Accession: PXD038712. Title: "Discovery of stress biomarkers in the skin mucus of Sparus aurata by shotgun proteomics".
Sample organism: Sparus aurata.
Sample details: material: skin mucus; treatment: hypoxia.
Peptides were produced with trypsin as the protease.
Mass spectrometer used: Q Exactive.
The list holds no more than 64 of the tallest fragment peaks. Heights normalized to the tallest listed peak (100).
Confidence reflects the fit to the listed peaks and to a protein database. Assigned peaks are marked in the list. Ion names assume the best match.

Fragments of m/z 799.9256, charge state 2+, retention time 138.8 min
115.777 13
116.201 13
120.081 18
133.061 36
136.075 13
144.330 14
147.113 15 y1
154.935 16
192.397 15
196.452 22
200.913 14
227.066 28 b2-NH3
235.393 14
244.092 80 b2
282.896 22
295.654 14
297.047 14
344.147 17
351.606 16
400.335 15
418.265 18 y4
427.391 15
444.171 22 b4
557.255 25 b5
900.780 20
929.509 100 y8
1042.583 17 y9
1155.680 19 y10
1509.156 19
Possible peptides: {"DQAELLPEWVSLAK": "probable"}
Modified residues: none; Precursor error: +0.9 ppm; Protein: Methylmalonyl-CoA mutase, mitochondrial (MMUT, A0A671UGK9); Residues whose order the peaks leave open: D1-Q2, A3-E4, P7-V10, S11-A13